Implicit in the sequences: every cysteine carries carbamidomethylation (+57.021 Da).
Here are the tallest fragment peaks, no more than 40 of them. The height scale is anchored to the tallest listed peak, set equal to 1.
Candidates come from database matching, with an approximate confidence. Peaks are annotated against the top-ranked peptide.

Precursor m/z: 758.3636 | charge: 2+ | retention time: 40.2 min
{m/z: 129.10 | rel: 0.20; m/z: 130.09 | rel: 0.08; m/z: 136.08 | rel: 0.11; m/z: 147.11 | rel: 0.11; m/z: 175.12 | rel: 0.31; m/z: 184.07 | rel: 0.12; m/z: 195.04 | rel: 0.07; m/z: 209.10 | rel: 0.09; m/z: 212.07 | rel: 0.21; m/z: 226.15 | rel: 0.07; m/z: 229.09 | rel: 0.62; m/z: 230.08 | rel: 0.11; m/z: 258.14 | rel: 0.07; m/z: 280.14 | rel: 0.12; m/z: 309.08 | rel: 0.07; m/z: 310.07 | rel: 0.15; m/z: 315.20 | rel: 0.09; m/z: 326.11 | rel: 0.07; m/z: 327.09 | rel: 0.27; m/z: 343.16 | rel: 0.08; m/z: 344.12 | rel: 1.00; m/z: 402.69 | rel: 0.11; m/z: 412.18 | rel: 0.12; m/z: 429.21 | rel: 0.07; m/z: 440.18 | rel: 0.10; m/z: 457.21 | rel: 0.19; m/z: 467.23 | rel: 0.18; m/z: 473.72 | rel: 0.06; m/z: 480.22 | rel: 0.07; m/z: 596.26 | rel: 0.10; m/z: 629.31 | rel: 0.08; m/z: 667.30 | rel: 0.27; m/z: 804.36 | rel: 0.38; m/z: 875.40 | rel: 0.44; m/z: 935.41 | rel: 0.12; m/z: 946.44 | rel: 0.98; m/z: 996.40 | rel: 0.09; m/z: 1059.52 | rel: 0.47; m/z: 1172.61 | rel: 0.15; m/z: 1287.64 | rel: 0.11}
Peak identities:
| m/z | ion |
|---|---|
| 175.12 | y(1) |
| 467.23 | y(3) |
| 596.26 | y(4) |
| 667.30 | y(5) |
| 804.36 | y(6) |
| 402.69 | y(6)^2 |
| 875.40 | y(7) |
| 946.44 | y(8) |
| 473.72 | y(8)^2 |
| 1059.52 | y(9) |
| 1172.61 | y(10) |
| 1287.64 | y(11) |
| 229.09 | b(2) |
| 344.12 | b(3) |
| 457.21 | b(4) |
| 212.07 | b(2)-NH3 |
| 326.11 | b(3)-H2O |
| 327.09 | b(3)-NH3 |
| 440.18 | b(4)-NH3 |
| 429.21 | a(4) |
| 209.10 | int(AH) |
| 230.08 | int(ND) |
| 280.14 | int(AAH) |
| 343.16 | int(NDL) |
| 136.08 | Y immonium |
First choice: NNDLIAAHAEYER
Estimated probability: 99%
Competing matches: n/a
Modifications: none
Precursor error: +0.8 ppm
Explained intensity: 81%
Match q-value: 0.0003
From protein: Endonuclease MutS2 (mutS2, Q73MQ8)
Organism: Treponema denticola
Observed mass: 1514.713 Da
Order taken from the database: Y11-E12

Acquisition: Origin (species): Treponema denticola ATCC 35405. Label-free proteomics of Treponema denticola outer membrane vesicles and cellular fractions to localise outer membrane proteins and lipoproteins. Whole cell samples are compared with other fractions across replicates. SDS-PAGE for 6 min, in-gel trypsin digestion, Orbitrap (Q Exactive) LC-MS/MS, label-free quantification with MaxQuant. Sample details: strain: ATCC 35405. Cleavage enzyme: trypsin. Fragment spectra were generated by HCD and measured on Q Exactive.